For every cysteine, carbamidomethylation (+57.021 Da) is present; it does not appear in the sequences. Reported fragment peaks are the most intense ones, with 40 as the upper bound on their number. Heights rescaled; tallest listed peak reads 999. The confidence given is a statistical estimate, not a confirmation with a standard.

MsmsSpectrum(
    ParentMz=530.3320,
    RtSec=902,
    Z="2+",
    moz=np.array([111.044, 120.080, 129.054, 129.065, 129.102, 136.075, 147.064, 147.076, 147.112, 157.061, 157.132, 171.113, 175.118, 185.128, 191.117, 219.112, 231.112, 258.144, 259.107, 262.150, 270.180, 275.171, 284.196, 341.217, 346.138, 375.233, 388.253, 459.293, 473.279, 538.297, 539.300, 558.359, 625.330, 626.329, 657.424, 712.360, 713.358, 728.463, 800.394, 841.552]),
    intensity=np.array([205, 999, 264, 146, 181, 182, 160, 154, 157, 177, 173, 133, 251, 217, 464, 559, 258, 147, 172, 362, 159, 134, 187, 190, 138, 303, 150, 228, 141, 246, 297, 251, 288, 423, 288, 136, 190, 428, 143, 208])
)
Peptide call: FAIAVVAIQK
Confidence: 99%
Alternative assignments: -
PTMs: none | Mass error: +0.6 ppm | Share of listed intensity explained: 53% | Backbone bonds with an ion: 8 of 9 | Measured neutral mass: 1058.649 Da | Residues the ladder does not order: F1-A2
Fragment assignments: 120.080 immonium F; 219.112 b2; 191.117 a2; 728.463 y7; 657.424 y6; 558.359 y5; 459.293 y4; 185.128 int. AI; 841.552 y8; 341.217 int. AVVA; 284.196 int. IAV; 129.102 y1-H2O; 157.132 int. AI-CO; 270.180 int. AVV; 147.112 y1; 388.253 y3; 258.144 y2-NH3; 275.171 y2; 171.113 int. AV

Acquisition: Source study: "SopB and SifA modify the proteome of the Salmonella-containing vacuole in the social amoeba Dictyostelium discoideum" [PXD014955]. Species in the dataset: Dictyostelium discoideum and Salmonella enterica subsp. enterica serovar Typhimurium str. 14028S. Digested with trypsin. Fragmentation by HCD; spectra measured on Q Exactive.